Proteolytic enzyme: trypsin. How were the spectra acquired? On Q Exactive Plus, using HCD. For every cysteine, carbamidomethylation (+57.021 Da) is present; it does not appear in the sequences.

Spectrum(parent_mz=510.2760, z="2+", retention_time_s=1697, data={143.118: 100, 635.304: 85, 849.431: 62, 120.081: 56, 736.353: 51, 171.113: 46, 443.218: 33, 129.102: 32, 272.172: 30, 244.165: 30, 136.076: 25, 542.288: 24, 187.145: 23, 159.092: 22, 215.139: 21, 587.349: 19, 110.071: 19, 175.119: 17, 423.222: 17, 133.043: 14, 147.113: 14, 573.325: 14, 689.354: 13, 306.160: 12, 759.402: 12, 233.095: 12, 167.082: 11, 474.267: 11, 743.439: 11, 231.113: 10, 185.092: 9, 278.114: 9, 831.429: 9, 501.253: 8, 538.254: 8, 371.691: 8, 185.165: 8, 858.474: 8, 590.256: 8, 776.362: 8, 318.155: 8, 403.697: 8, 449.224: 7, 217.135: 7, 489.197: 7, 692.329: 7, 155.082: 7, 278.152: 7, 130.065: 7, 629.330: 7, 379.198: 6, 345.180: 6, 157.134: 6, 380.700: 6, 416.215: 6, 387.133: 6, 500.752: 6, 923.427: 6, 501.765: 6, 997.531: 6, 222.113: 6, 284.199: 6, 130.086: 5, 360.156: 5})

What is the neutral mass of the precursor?
First m/z − 1.00728, then × 2: 1018.537 Da.

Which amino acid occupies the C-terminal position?
Residue: lysine (K).

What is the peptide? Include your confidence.
AVITPDFEK (99%)

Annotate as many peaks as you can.
147.113 is y1 +K, 423.222 is y3 +FE, 538.254 is y4 +D, 635.304 is y5 +P, 318.155 is y5(2+), 736.353 is y6 +T, 849.431 is y7 +I, 171.113 is b2 +AV, 284.199 is b3 +I, 129.102 is y1-18, 130.086 is y1-17, 831.429 is y7-18, 416.215 is y7-18(2+), 143.118 is a2, 501.765 is precursor-17(2+), 187.145 is internal IT-28, 215.139 is internal IT, 360.156 is internal PDF, 489.197 is internal PDFE, 120.081 is immonium F

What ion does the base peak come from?
You are looking at a2 at m/z 143.118, which corresponds to the first 2 residues (AV), charge 1+, minus CO.

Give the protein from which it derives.
Deoxynucleotidyltransferase terminal-interacting protein 2 (DNTTIP2, Q5QJE6), residues 607 to 615.

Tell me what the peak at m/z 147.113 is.
m/z 147.113 is assigned as y1, that is, the last residue (K), charge 1+.